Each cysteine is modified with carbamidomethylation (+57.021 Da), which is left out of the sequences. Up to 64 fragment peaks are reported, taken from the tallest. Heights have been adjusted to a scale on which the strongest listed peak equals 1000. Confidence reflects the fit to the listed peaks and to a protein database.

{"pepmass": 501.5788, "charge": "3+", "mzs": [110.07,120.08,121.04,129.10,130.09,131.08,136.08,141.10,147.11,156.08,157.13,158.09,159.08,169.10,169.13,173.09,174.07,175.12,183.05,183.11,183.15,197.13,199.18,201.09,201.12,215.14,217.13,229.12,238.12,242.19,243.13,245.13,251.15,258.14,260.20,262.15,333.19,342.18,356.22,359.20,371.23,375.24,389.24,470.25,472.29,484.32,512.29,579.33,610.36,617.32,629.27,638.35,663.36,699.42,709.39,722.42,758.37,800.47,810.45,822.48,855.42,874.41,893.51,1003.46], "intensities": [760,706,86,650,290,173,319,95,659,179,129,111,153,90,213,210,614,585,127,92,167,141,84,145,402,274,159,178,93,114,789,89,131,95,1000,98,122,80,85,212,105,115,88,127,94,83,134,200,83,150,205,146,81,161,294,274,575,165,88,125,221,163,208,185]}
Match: VESALEEQFHTGR
Posterior probability: 99%
Runners-up: n/a
PTMs: none | Theoretical neutral mass: 1501.7161 Da | Mass error: -1.0 ppm | Cleavages seen: 7 of 12 | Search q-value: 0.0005 | Order not fixed by the main ion series: V1-E2, S3-L5, E7-Q8, T11-G12
Peak labels: 110.07 -> Imm-H, 120.08 -> Imm-F, 158.09 -> y1-NH3, 175.12 -> y1, 201.12 -> a2, 229.12 -> b2, 333.19 -> y3, 470.25 -> y4, 617.32 -> y5, 874.41 -> y7, 1003.46 -> y8

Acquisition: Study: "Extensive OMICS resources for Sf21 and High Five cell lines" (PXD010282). The study covers Spodoptera frugiperda and Trichoplusia ni. The sample: strain: Sf21; material: cells; extract: tryptic peptides, high pH reversed-phase prefractionated; method: MaxQuant Andromeda peak list, HCD FTMS. Protease for the digest: trypsin. Processing: isotope clusters collapsed and converted to charge 1; other peaks left as measured.